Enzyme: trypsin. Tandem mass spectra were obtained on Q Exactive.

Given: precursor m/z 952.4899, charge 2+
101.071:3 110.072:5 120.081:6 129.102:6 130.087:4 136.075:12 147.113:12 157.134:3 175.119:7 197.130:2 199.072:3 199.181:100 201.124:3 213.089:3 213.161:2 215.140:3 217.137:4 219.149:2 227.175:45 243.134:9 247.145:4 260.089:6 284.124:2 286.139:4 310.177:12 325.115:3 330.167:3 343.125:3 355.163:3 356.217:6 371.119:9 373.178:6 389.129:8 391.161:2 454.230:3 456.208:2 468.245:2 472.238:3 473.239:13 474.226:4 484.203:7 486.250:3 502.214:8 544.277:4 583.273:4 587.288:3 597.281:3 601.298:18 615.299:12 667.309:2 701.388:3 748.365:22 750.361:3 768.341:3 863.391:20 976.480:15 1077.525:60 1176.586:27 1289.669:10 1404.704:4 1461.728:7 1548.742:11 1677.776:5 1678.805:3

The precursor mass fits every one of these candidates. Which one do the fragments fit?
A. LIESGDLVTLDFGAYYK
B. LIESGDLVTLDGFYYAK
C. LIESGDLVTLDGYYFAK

Select A (LIESGDLVTLDFGAYYK). Looking at matched b and y ions, we get 17 for A, 15 for B and 14 for C.

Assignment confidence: very high, 99%
Ion assignments:
immonium F	120.081
y1-18	129.102
y1-17	130.087
immonium Y	136.075
y1	147.113
int(TL-18)	197.130
a2	199.181
int(VT)	201.124
int(LV)	213.161
int(TL)	215.140
b2	227.175
int(IE)	243.134
int(SGD)	260.089
int(GDL)	286.139
y2	310.177
int(IES)	330.167
b3	356.217
int(ESGD)	389.129
int(DFGA)	391.161
y3-17	456.208
y3	473.239
y4	544.277
b6-18	597.281
y5	601.298
b6	615.299
y6	748.365
y7	863.391
y8	976.480
y9	1077.525
y10	1176.586
y11	1289.669
y12	1404.704
y13	1461.728
y14	1548.742